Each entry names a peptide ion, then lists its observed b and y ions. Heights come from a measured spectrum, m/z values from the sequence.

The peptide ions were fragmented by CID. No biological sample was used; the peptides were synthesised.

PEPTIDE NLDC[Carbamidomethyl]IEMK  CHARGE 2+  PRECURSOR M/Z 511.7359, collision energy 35
147.113	2	y1
228.134	23	b2
260.644	1	y4++
278.153	6	y2
340.659	2	y5++
343.161	3	b3
398.172	2	y6++
407.196	8	y3
454.714	9	y7++
503.192	61	b4
520.280	2	y4
616.276	4	b5
680.311	9	y5
745.319	6	b6
795.338	100	y6
876.359	5	b7
908.422	2	y7

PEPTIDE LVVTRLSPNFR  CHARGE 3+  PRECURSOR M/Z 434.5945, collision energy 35
213.160	10	b2
267.145	1	y4++
385.250	3	b7++
495.778	5	y8++
533.283	3	y4
545.312	100	y9++
594.846	3	y10++

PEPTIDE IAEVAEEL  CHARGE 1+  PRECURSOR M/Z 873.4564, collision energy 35
314.171	2	b3
413.239	6	b4
461.224	2	y4
484.277	11	b5
560.293	9	y5
613.319	39	b6
689.335	7	y6
742.362	100	b7

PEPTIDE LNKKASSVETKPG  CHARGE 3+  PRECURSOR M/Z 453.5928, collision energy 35
173.092	44	y2
228.134	18	b2
266.142	4	y5++
301.187	11	y3
315.676	18	y6++
321.700	4	b6++
356.229	9	b3
359.193	4	y7++
365.216	7	b7++
402.235	44	y4
414.751	27	b8++
438.227	80	y9++
479.272	18	b9++
484.324	9	b4
502.275	42	y10++
529.796	22	b10++
531.277	84	y5
555.361	18	b5
566.322	100	y11++
593.843	82	b11++
623.344	31	y12++
630.346	20	y6
642.393	33	b6
717.378	2	y7
729.425	9	b7
828.494	7	b8
875.447	4	y9
957.536	2	b9
1058.584	4	b10

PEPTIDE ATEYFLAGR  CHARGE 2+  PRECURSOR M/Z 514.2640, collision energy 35
173.092	14	b2
175.119	12	y1
232.140	51	y2
282.169	2	y5++
302.135	13	b3
303.178	68	y3
416.262	68	y4
428.222	43	y7++
465.198	31	b4
478.745	16	y8++
563.330	97	y5
612.266	29	b5
725.350	36	b6
726.393	100	y6
796.388	40	b7
853.409	7	b8
855.436	73	y7
956.484	2	y8

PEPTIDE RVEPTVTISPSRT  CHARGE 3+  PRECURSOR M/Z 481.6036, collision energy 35
230.629	7	y4++
274.145	14	y5++
330.687	9	y6++
341.698	2	b6++
363.199	3	y3
381.211	10	y7++
385.219	2	b3
392.222	31	b7++
430.745	9	y8++
448.764	40	b8++
460.251	55	y4
492.280	40	b9++
529.796	1	y10++
547.283	100	y5
583.320	5	b5
584.322	2	b11++
660.367	10	y6
662.373	12	b12++
682.388	35	b6
761.415	4	y7
783.436	17	b7
896.520	6	b8
983.552	2	b9

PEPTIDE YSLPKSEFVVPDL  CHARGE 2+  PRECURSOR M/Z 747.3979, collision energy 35
247.129	1	y2
344.182	52	y3
443.250	11	y4
526.277	1	b9++
575.811	3	b10++
622.350	2	y11++
624.337	1	b11++
676.366	2	b6
681.851	3	b12++
689.387	3	y6
805.409	1	b7
952.477	2	b8
1051.546	16	b9
1130.609	5	y10
1150.614	100	b10

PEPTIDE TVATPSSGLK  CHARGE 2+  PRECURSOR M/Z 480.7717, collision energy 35
147.113	2	y1
201.123	22	b2
260.197	2	y2
272.160	5	b3
294.671	7	y6++
345.195	4	y7++
373.208	38	b4
404.250	1	y4
430.248	7	y9++
470.261	2	b5
588.335	100	y6
689.383	9	y7
701.346	7	b8
760.420	73	y8
814.430	6	b9